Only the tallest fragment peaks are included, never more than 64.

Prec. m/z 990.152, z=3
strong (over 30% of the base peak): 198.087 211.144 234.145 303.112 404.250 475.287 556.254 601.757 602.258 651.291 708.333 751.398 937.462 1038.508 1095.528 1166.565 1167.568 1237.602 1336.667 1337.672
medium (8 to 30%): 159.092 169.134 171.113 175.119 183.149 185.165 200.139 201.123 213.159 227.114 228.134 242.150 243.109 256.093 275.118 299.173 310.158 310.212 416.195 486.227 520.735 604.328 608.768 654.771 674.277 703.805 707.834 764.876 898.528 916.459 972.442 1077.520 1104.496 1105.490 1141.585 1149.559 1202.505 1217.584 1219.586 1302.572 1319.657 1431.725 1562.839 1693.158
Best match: [+57.0215]-NMITGTSQADC[+57.0215]AVLIVAAGTGEFEAGISK
Confidence in the match: 0.75
Peak assignments: 171.11: int(AV) | 185.17: int(VL-CO) | 201.12: int(IS) | 213.16: int(VL) | 234.15: y2 | 242.15: int(VAA) | 275.12: a2 | 299.17: int(VAAG) | 303.11: b2 | 404.25: y4 | 416.20: b3 | 475.29: y5 | 556.25: b5-H2O | 604.33: y6 | 751.40: y7 | 937.46: y9 | 1038.51: y10 | 1077.52: y11-H2O | 1095.53: y11 | 1166.57: y12 | 1167.57: y12 iso1 | 1219.59: y13-H2O | 1237.60: y13 | 1319.66: y14-NH3 | 1336.67: y14 | 1337.67: y14 iso1 | 1562.84: y16

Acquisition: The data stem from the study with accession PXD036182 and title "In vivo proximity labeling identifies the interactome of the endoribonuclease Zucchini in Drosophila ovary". Sample origin: Drosophila melanogaster. Recorded for this sample: material: ovary; genotype: transgenic Zucchini-TurboID; treatment: bait: Zucchini-TurboID; extract: streptavidin-enriched biotinylated peptides. The proteins were cleaved with trypsin. Fragmentation was carried out by HCD, with Orbitrap Eclipse as the instrument.